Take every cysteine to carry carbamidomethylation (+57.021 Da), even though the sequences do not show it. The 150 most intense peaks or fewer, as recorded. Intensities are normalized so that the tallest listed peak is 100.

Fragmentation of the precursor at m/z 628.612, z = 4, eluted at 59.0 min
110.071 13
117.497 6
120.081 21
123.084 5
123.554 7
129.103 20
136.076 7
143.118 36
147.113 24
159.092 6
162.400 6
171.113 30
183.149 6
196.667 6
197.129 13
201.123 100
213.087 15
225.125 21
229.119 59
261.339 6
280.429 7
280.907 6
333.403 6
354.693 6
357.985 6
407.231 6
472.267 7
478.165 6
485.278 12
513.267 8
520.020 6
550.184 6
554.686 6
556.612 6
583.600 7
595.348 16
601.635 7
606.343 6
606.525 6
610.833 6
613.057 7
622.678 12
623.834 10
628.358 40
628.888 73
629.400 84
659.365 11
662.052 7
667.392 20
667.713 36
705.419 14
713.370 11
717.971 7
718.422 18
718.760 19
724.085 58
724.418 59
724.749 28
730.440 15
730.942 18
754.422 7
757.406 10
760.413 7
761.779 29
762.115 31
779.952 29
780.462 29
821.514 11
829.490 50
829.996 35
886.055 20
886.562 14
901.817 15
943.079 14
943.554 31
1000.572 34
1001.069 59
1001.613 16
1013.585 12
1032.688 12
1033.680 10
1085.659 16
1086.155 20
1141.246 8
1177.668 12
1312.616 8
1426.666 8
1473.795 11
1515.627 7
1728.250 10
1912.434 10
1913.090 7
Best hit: DLIGIDNLVVPGREFIRLGSLSK
Confidence in the match: high
Other candidates: n/a
Mods: none; Elemental formula: C113H191N31O33; Intensity explained: 40%; Bonds covered: 6 of 22; Protein match: FERM, ARHGEF and pleckstrin domain-containing protein 1 (FARP1, Q9Y4F1); Taxon: Homo sapiens
Interpreted peaks:
120.081	imm F
129.103	y1-H2O
147.113	y1
201.123	a2
229.119	b2
667.392	y18^3+
724.085	y20^3+
724.418	y20^3+ isotope
724.749	y20^3+ 2nd isotope
761.779	y21^3+
762.115	y21^3+ isotope
779.952	y14^2+
829.490	y15^2+
829.996	y15^2+ isotope
1000.572	y18^2+
1001.069	y18^2+ isotope
1473.795	b14-H2O

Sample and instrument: The sample derives from Homo sapiens. The protease used was trypsin. Frag. method: HCD.